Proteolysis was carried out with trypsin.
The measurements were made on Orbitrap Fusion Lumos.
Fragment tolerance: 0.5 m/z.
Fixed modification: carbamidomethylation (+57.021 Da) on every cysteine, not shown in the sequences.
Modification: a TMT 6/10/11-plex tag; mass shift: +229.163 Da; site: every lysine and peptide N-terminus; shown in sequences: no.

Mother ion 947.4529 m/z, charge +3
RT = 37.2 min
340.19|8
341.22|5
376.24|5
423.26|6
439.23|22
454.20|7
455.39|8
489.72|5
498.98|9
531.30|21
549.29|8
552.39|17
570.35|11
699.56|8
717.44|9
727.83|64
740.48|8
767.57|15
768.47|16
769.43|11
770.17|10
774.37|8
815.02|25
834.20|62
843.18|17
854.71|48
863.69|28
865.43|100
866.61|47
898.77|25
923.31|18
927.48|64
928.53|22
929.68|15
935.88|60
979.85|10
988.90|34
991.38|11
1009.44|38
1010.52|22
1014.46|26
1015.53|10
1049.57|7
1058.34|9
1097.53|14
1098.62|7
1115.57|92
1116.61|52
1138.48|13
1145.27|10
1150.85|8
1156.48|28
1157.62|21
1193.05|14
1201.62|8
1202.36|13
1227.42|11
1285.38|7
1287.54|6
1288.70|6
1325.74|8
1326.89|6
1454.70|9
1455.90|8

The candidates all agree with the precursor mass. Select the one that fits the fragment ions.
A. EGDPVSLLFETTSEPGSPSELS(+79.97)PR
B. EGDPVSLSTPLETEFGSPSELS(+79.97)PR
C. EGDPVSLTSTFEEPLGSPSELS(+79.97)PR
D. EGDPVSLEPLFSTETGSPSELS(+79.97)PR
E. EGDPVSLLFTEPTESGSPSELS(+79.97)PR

Choice B (EGDPVSLSTPLETEFGSPSELS(+79.97)PR). Looking at matched b and y ions, we get 10 for A, 17 for B, 12 for C, 10 for D and 12 for E.

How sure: 98%
Ions assigned:
ion	m/z
y(3)	439.23
y(4)	552.39
y(6)	768.47
y(7)	865.43
y(9)	1009.44
y(10)	1156.48
y(14) 2+	815.02
y(15) 2+	863.69
b(3)	531.30
b(7)	927.48
b(9)	1115.57
b(11)	1325.74
b(12)	1454.70
b(12) 2+	727.83
b(14) 2+	843.18
b(17) 2+	988.90
b(20) 2+	1145.27
b(21) 2+	1201.62
y(4)-H3PO4	454.20
y(7)-H3PO4	767.57
y(9)-H2O	991.38
y(10)-H2O	1138.48
b(9)-H2O	1097.53
b(14)-H2O 2+	834.20
b(16)-H2O 2+	935.88
a(5)	699.56
b(8) or y(18) 2+	1014.46
y(20)-H3PO4 2+ or y(10)-H3PO4	1058.34
y(7) M+1	866.61
b(7) M+1	928.53
y(9) M+1	1010.52
b(9)-H2O M+1	1098.62
b(9) M+1	1116.61
y(10) M+1	1157.62
b(11) M+1	1326.89
b(12) M+1	1455.90